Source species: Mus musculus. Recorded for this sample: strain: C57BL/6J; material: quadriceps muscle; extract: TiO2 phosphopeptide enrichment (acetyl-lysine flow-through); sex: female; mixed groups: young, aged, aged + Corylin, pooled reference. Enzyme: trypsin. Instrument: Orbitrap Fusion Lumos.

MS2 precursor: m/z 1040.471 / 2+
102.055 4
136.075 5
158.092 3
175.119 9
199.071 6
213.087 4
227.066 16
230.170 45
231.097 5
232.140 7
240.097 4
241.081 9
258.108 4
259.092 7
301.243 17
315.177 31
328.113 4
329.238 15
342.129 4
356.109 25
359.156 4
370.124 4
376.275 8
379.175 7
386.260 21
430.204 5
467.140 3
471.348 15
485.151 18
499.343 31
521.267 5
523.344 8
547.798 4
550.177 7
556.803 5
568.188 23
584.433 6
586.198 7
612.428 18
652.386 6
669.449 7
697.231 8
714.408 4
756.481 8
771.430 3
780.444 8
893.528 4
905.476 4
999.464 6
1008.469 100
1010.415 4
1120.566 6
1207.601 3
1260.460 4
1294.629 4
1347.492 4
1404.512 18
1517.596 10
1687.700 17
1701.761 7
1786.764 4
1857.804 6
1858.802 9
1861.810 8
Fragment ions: immonium E 102.055 | immonium Y 136.075 | y1-17 158.092 | y1 175.119 | cleaved tag 230.170 | y2 232.140 | a1 301.243 | y3-64 315.177 | b1 329.238 | y3 379.175 | b2 386.260 | y4-64 430.204 | a3 471.348 | b3 499.343 | a4 584.433 | b4 612.428 | b5 669.449 | b6 756.481 | b7 905.476 | precursor-64^2 1008.469 | y9-64 1010.415 | b9 1120.566 | b10 1207.601 | y11-64 1260.460 | b11 1294.629 | y12-64 1347.492 | y13-64 1404.512 | y14-64 1517.596 | y16-64 1687.700 | b14 1701.761
Possible identities: {"[+229.1629]-VGLIGSC[+45.9877]TNSSYEDM[+15.9949]GR": "99%"}
Theoretical neutral mass: 2078.9274 Da; Share of listed intensity explained: 63%; Cleavages seen: 13 of 16; Protein: Aconitate hydratase, mitochondrial (Aco2, Q99KI0); Protein positions: 379-395; Protein's organism: Mus musculus; Observed mass: 2078.927 Da